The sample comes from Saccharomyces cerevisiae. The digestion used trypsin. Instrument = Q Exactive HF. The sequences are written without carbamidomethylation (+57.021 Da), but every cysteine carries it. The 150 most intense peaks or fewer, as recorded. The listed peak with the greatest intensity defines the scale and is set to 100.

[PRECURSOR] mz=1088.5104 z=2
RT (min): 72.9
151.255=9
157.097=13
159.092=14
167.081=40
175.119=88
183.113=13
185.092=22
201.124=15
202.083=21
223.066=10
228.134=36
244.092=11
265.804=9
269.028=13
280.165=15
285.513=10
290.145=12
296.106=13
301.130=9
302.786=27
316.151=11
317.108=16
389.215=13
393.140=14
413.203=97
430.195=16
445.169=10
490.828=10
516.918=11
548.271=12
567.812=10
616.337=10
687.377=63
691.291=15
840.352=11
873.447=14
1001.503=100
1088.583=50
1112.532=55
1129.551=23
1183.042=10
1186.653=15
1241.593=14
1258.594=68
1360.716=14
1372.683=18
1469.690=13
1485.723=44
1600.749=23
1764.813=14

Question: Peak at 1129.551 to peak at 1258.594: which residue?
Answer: Spacing 129.043 -> glutamate (E), residue mass 129.043.

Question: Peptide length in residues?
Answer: Length: 20 residues.

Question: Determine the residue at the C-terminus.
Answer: R, that is, arginine.

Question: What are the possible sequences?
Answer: PSLDYDNLEQGAGEANIVDR
Match probability: 0.99

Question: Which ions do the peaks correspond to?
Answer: 175.119 -> y(1); 290.145 -> y(2); 389.215 -> y(3); 616.337 -> y(5); 687.377 -> y(6); 873.447 -> y(8); 1001.503 -> y(10); 1129.551 -> y(11); 1258.594 -> y(12); 1485.723 -> y(14); 1600.749 -> y(15); 185.092 -> b(2); 413.203 -> b(4); 691.291 -> b(6); 1112.532 -> y(11)-NH3; 1241.593 -> y(12)-NH3; 167.081 -> b(2)-H2O; 280.165 -> b(3)-H2O; 157.097 -> a(2); 183.113 -> internal SL-H2O; 201.124 -> internal SL; 228.134 -> internal NL; 316.151 -> internal SLD; 393.140 -> internal YDN

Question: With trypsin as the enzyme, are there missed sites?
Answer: Count: 0.